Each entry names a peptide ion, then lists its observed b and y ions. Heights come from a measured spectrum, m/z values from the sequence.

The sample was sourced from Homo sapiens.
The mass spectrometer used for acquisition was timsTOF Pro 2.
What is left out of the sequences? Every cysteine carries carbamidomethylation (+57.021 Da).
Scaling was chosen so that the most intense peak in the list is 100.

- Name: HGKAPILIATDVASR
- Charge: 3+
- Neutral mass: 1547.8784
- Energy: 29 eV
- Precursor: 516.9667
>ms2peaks
262.151 | 19.1 "y(2)"
302.682 | 46.0 "b(6)++"
323.183 | 25.7 "b(3)"
333.188 | 30.3 "y(3)"
359.224 | 18.4 "b(7)++"
394.220 | 38.2 "b(4)"
415.766 | 37.5 "b(8)++"
432.257 | 73.0 "y(4)"
491.272 | 37.5 "b(5)"
547.283 | 33.5 "y(5)"
604.357 | 19.7 "b(6)"
648.331 | 65.1 "y(6)"
717.441 | 32.9 "b(7)"
719.368 | 100.0 "y(7)"
830.525 | 19.7 "b(8)"
832.452 | 40.8 "y(8)"
945.536 | 38.2 "y(9)"
//

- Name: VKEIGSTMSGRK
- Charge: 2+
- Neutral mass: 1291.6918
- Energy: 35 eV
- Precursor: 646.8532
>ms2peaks
357.213 | 41.4 "b(3)"
447.267 | 47.1 "y(4)"
470.297 | 100.0 "b(4)"
578.308 | 18.6 "y(5)"
679.356 | 64.3 "y(6)"
766.388 | 68.6 "y(7)"
823.409 | 21.4 "y(8)"
936.493 | 85.7 "y(9)"
1065.536 | 35.7 "y(10)"
//

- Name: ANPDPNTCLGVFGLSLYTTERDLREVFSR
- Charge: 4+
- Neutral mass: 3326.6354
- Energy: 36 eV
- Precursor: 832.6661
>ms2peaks
453.761 | 100.0 "y(7)++"
508.288 | 39.5 "y(4)"
511.275 | 18.4 "y(8)++"
589.325 | 38.6 "y(9)++"
710.310 | 21.1 "b(7)"
793.432 | 49.1 "y(6)"
836.426 | 24.6 "y(13)++"
936.484 | 55.3 "y(15)++"
1021.537 | 9.6 "y(17)++"
1095.071 | 8.8 "y(18)++"
1173.116 | 17.5 "y(20)++"
1229.658 | 29.0 "y(21)++"
1417.219 | 9.6 "y(24)++"
1523.259 | 36.8 "y(26)++"
//

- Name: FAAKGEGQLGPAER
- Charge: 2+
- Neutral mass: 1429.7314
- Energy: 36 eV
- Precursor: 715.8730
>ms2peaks
290.150 | 89.7 "b(3)"
418.245 | 65.4 "b(4)"
472.251 | 33.3 "y(4)"
475.266 | 53.9 "b(5)"
529.273 | 68.0 "y(5)"
604.309 | 55.1 "b(6)"
642.357 | 74.4 "y(6)"
770.416 | 38.5 "y(7)"
827.437 | 73.1 "y(8)"
902.473 | 66.7 "b(9)"
956.480 | 51.3 "y(9)"
1013.501 | 100.0 "y(10)"
1141.596 | 30.8 "y(11)"
1212.633 | 12.8 "y(12)"
1256.627 | 33.3 "b(13)"
//

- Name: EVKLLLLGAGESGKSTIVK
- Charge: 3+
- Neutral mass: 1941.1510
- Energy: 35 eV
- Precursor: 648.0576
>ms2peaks
338.224 | 100.0 "y(6)++"
433.789 | 95.8 "b(8)++"
470.297 | 32.4 "b(4)"
538.801 | 90.1 "y(11)++"
547.345 | 60.5 "y(5)"
567.312 | 81.7 "y(12)++"
583.381 | 52.1 "b(5)"
623.854 | 64.8 "y(13)++"
675.440 | 64.8 "y(6)"
680.396 | 57.8 "y(14)++"
696.465 | 14.1 "b(6)"
732.461 | 52.1 "y(7)"
736.938 | 70.4 "y(15)++"
793.480 | 32.4 "y(16)++"
819.493 | 84.5 "y(8)"
1005.557 | 18.3 "y(10)"
1076.595 | 60.5 "y(11)"
1133.616 | 14.1 "y(12)"
1210.704 | 29.6 "b(12)"
//

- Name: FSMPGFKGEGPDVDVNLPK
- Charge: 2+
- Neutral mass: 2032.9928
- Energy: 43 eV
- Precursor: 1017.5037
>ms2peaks
244.166 | 100.0 "y(2)"
357.250 | 92.0 "y(3)"
520.222 | 26.0 "b(5)"
570.361 | 70.0 "y(5)"
685.388 | 58.0 "y(6)"
981.450 | 46.0 "b(9)"
1053.557 | 22.0 "y(10)"
1182.600 | 66.0 "y(11)"
1239.622 | 96.0 "y(12)"
1250.551 | 24.0 "b(12)"
1367.717 | 44.0 "y(13)"
1464.646 | 64.0 "b(14)"
1563.715 | 56.0 "b(15)"
1668.859 | 44.0 "y(16)"
//

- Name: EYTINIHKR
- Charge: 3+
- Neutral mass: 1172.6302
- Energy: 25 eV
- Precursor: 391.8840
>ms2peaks
277.182 | 16.0 "y(4)++"
303.214 | 4.0 "y(2)"
334.204 | 39.2 "y(5)++"
390.746 | 20.8 "y(6)++"
440.273 | 59.6 "y(3)"
441.269 | 23.6 "y(7)++"
553.357 | 45.2 "y(4)"
667.400 | 100.0 "y(5)"
780.484 | 4.4 "y(6)"
//

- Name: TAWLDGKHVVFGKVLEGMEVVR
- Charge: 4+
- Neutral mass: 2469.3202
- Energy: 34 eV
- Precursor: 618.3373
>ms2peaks
373.256 | 63.6 "y(3)"
502.298 | 36.4 "y(4)"
587.282 | 37.9 "b(5)"
608.840 | 66.7 "y(11)++"
633.339 | 54.5 "y(5)"
690.360 | 51.5 "y(6)"
731.908 | 18.2 "y(13)++"
781.442 | 51.5 "y(14)++"
819.403 | 100.0 "y(7)"
849.972 | 16.7 "y(15)++"
932.487 | 54.5 "y(8)"
1031.555 | 65.1 "y(9)"
1216.672 | 36.4 "y(11)"
1363.740 | 60.6 "y(12)"
//

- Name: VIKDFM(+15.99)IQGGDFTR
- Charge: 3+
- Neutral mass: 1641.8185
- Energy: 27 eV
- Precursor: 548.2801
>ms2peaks
276.167 | 44.3 "y(2)"
423.235 | 18.0 "y(3)"
538.262 | 72.1 "y(4)"
595.283 | 52.4 "y(5)"
603.350 | 16.4 "b(5)"
652.305 | 39.4 "y(6)"
684.337 | 67.2 "b(12)++"
715.840 | 100.0 "y(12)++"
750.385 | 83.6 "b(6)"
780.363 | 75.4 "y(7)"
893.448 | 72.1 "y(8)"
//

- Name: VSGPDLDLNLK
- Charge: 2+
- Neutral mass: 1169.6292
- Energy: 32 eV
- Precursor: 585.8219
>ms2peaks
341.182 | 24.1 "b(4)"
374.240 | 39.3 "y(3)"
487.324 | 100.0 "y(4)"
569.293 | 35.2 "b(6)"
602.351 | 32.4 "y(5)"
715.435 | 31.0 "y(6)"
830.462 | 17.9 "y(7)"
927.515 | 23.4 "y(8)"
984.536 | 38.6 "y(9)"
1071.568 | 44.1 "y(10)"
//

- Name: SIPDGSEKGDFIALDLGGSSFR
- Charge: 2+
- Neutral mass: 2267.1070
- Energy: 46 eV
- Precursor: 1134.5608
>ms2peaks
557.257 | 39.0 "b(6)"
723.378 | 100.0 "y(7)"
814.394 | 91.5 "b(8)"
838.405 | 16.9 "y(8)"
871.416 | 49.1 "b(9)"
986.443 | 16.9 "b(10)"
1135.611 | 61.0 "y(11)"
1317.632 | 79.6 "b(13)"
1582.822 | 16.9 "y(15)"
//

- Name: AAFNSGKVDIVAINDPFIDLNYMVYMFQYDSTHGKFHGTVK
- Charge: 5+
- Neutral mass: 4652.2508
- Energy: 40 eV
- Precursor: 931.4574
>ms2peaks
290.150 | 11.3 "b(3)"
404.193 | 21.7 "b(4)"
404.250 | 33.0 "y(4)"
445.722 | 71.1 "b(9)++"
491.225 | 11.3 "b(5)"
502.264 | 60.8 "b(10)++"
541.309 | 59.8 "y(5)"
551.798 | 72.2 "b(11)++"
587.317 | 100.0 "b(12)++"
599.820 | 26.8 "y(11)++"
643.859 | 32.0 "b(13)++"
657.333 | 12.4 "y(12)++"
676.341 | 10.3 "b(7)"
688.378 | 20.6 "y(6)"
738.865 | 43.3 "y(13)++"
775.410 | 10.3 "b(8)"
802.894 | 46.4 "y(14)++"
806.920 | 40.2 "b(16)++"
873.494 | 12.4 "y(8)"
876.429 | 48.5 "y(15)++"
890.437 | 26.8 "b(9)"
941.949 | 28.9 "y(16)++"
1003.521 | 67.0 "b(10)"
1010.553 | 20.6 "y(9)"
1023.481 | 24.7 "y(17)++"
1073.015 | 23.7 "y(18)++"
1102.589 | 13.4 "b(11)"
1111.601 | 10.3 "y(10)"
1138.535 | 53.6 "y(19)++"
1173.626 | 83.5 "b(12)"
1198.633 | 11.3 "y(11)"
1220.067 | 10.3 "y(20)++"
1277.088 | 74.2 "y(21)++"
1286.710 | 38.1 "b(13)"
1391.144 | 45.4 "y(23)++"
1400.753 | 42.3 "b(14)"
1447.686 | 13.4 "y(24)++"
1515.780 | 10.3 "b(15)"
1569.746 | 32.0 "y(26)++"
1604.782 | 20.6 "y(14)"
//